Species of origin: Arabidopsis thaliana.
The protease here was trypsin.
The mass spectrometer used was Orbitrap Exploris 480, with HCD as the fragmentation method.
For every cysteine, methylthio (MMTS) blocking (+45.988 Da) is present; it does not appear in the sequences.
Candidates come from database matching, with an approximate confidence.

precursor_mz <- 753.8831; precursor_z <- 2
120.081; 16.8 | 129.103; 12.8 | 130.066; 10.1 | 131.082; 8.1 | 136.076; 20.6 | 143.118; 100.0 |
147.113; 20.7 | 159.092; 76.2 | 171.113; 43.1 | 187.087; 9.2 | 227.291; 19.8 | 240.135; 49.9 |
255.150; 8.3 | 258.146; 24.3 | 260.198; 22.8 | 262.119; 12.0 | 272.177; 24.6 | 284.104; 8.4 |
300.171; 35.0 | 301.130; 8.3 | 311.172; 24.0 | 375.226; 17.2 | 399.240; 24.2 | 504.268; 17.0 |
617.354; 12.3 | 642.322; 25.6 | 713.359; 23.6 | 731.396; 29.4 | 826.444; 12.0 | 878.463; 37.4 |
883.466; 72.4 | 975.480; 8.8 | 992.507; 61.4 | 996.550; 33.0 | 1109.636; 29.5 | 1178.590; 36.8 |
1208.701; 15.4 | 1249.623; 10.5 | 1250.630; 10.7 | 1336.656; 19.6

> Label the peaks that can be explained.
- y1 +K, 147.113
- y2 +L, 260.198
- y3 +D, 375.226
- y4 +E, 504.268
- y5 +L, 617.354
- y6 +N, 731.396
- y7 +F, 878.463
- y8 +N, 992.507
- y9 +W, 1178.590
- y10 +A, 1249.623
- y11 +S, 1336.656
- b2 +GI, 171.113
- b3 +S, 258.146
- y1-H2O, 129.103
- y8-NH3, 975.480
- b3-H2O, 240.135
- b4-H2O, 311.172
- a2, 143.118
- NF internal, 262.119
- WN internal, 301.130
- F immonium, 120.081
- W immonium, 159.092
- y10 isotope, 1250.630

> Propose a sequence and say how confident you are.
1. GISAWNFNLEDLK | firm, 99%

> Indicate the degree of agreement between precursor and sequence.
theoretical_mz=753.8830; error=+0.1 ppm.